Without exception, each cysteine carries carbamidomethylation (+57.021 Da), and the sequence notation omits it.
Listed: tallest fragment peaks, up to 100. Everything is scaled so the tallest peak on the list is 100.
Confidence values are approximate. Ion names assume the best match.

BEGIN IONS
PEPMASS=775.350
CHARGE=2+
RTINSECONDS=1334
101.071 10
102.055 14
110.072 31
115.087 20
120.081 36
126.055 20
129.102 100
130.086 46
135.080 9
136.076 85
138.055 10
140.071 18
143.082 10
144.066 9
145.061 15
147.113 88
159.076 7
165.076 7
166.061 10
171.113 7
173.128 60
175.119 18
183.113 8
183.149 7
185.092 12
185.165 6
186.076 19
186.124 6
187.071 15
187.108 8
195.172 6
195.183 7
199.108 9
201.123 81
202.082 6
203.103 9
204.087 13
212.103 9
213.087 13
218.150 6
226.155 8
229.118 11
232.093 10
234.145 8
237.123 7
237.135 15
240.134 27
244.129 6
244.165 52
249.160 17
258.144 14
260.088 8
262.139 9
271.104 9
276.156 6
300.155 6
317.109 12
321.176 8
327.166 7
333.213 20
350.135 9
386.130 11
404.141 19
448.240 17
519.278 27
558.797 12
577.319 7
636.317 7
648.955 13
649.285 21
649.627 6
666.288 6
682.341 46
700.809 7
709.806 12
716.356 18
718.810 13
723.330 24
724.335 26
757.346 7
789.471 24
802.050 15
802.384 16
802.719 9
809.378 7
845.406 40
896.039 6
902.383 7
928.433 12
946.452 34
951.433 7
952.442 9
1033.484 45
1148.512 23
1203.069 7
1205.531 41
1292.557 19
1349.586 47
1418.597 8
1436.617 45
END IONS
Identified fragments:
129.102 → y1-H2O
130.086 → y1-NH3
136.076 → immonium Y
147.113 → y1
173.128 → a2
183.113 → b2-H2O
201.123 → b2
202.082 → internal GGS
260.088 → internal SN[Deamidated]G
317.109 → internal SN[Deamidated]GG
333.213 → y3
350.135 → internal YAD
448.240 → y4
519.278 → y5
666.288 → y13-H2O^2
682.341 → y6
709.806 → y14-H2O^2
718.810 → y14^2
845.406 → y7
928.433 → y8-H2O
946.452 → y8
1033.484 → y9
1349.586 → y13
1418.597 → y14-H2O
1436.617 → y14
Ranked matches:
- ISSN[Deamidated]GGSTYYADSVK (prob. 90%)
Chemical formula: C66H100N16O27 | Bonds covered: 10 of 14 | Order not shown by the fragments: S3-G6, S13-V14

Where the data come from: Species: Homo sapiens. Conditions of this sample: material: blood plasma; clinical group: obesity; extract: undepleted plasma digest. Which fragmentation method? HCD.